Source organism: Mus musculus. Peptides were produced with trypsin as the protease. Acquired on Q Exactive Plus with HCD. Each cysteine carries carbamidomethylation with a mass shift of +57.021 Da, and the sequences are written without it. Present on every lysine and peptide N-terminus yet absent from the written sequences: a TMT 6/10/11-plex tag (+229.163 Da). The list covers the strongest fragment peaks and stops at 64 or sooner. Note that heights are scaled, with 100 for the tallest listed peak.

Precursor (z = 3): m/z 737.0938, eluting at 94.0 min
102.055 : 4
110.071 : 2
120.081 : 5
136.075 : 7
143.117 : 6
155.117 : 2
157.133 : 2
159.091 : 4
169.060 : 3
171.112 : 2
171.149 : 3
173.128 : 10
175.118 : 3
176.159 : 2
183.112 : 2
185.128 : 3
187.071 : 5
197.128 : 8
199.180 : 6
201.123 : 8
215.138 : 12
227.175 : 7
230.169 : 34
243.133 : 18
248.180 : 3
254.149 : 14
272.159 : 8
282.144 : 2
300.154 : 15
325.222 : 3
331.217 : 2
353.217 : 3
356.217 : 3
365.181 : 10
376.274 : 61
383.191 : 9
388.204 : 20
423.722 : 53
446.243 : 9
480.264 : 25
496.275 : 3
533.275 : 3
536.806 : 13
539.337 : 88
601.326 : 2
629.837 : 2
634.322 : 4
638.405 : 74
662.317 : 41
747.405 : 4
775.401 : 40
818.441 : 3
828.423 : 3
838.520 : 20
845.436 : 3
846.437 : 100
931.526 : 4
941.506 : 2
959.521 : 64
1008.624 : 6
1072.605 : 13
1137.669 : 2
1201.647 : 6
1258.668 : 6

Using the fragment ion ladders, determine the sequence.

The precursor m/z of 737.0938 at charge 3+ translates to a neutral mass of 2208.260 Da.

From the C-terminus, the y series, with water plus one proton (19.018) as its origin:
y1 376.274: +357.256 = K(+229.16)
y2 539.337: +163.063 = Y
y3 638.405: +99.068 = V
y5 838.520: +200.115 = possibly L/I + S, or T + V (order not shown)
y7 1008.624: +170.104 = possibly A + V, or G + L/I (order not shown)
y8 1137.669: +129.045 = E
MH+ - last y ion: 1071.60 = a gap, not read here

b ions: N-terminus first, starting mass one proton (1.007):
b1 331.217: +330.210 = T with the terminal +229.16
b2 446.243: +115.026 = D
b3 533.275: +87.032 = S
b4 662.317: +129.042 = E
b5 775.401: +113.084 = L/I
b6 846.437: +71.036 = A
b7 959.521: +113.084 = L/I
b8 1072.605: +113.084 = L/I
b9 1201.647: +129.042 = E
b10 1258.668: +57.021 = G

Between the cleavages of b 1258.668 and y 838.520, by the precursor mass: 113.09 = L/I

Combined: TDSELALLEGL<gap 200.115>VYK. These steps give only the mass of each gap. Read L as L or I.

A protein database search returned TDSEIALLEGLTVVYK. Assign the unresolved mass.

TV accounts for the 200.115 gap (calc. 200.116).
The whole peptide comes to 2208.266 Da, against 2208.260 measured.

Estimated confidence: 99%
Matched peaks: 846.437 is b6 | 539.337 is y2 | 638.405 is y3 | 959.521 is b7 | 376.274 is y1 | 662.317 is b4 | 775.401 is b5 | 230.169 is tag ion | 838.520 is y5 | 243.133 is int EI | 300.154 is int LEG | 254.149 is int GLT-H2O | 1072.605 is b8 | 215.138 is int LT | 173.128 is int TV-CO | 446.243 is b2 | 272.159 is int GLT | 201.123 is int TV | 197.128 is int LT-H2O | 227.175 is int LL | 136.075 is Imm-Y | 143.117 is int GL-CO | 1258.668 is b10 | 1008.624 is y7 | 199.180 is int LL-CO | 1201.647 is b9 | 187.071 is int EG | 634.322 is a4 | 747.405 is a5 | 102.055 is Imm-E | 931.526 is y15-NH3++ | 185.128 is int IA | 533.275 is b3 | 818.441 is a6 | 356.217 is int LLE | 169.060 is int EG-H2O | 828.423 is b6-H2O | 157.133 is int IA-CO | 282.144 is int LEG-H2O | 331.217 is b1 | 171.112 is int GL | 183.112 is int TV-H2O | 1137.669 is y8 | 941.506 is b7-H2O